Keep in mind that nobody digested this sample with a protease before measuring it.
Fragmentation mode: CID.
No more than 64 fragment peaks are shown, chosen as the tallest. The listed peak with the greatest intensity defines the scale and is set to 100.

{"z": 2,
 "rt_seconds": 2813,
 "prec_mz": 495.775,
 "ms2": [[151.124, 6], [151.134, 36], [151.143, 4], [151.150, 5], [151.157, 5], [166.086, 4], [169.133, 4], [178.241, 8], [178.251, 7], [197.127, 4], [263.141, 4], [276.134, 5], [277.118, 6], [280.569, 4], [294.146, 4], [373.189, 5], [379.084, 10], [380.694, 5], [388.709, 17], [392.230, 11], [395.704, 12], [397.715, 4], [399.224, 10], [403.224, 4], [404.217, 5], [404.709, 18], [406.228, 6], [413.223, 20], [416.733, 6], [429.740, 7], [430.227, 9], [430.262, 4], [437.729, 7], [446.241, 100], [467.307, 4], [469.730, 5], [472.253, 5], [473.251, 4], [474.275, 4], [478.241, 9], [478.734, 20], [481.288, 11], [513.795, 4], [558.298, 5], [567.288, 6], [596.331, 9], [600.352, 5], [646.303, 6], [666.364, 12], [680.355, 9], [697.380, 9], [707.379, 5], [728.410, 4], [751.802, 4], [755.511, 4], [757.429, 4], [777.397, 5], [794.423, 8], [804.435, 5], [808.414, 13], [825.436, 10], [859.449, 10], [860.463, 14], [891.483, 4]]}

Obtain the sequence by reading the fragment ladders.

The neutral mass is 989.535 Da for the 2+ precursor at m/z 495.775.

y ladder, read from the C-terminal end, beginning with water plus a proton (19.018):
y2 263.141: +244.123 = a gap consistent with F + P, or L/I + M
y? 666.364: +403.223 = an open gap
y? 794.423: +128.059 = Q
y? 891.483: +97.060 = P
From: last y ion; to: whole peptide (MH+); difference: 99.06 = V

b ions read from the N-terminal end; the starting point is a proton (1.007):
b2 197.127: +196.120 = a gap consistent with P + V
b4 472.253: +275.126 = a gap consistent with F + Q, or K + M(+15.99)
b5 600.352: +128.099 = K
b6 728.410: +128.058 = Q
b7 859.449: +131.039 = M
Remaining mass between the last b ion and MH+ - H2O: 113.08 = L/I

Between the cleavages of b 472.253 and y 666.364, by the precursor mass: 147.07 = F

Matched peptide: VPQFKQML. Calculated mass: 989.537 Da. The mass differences alone cannot distinguish L from I.

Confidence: 99%
Interpreted peaks: 169.13 a2, 197.13 b2, 263.14 y2, 373.19 y3-H2O, 397.72 y6++, 430.23 b7++, 437.73 y7-NH3++, 446.24 y7++, 472.25 b4, 600.35 b5, 666.36 y5, 728.41 b6, 777.40 y6-NH3, 794.42 y6, 859.45 b7, 891.48 y7
Likely interfering peptide: WPRGVTQF (2+, m/z 495.76): 166.09 y1, 294.15 y2, 596.33 b5, 697.38 b6, 707.38 y6, 804.44 y7, 825.44 b7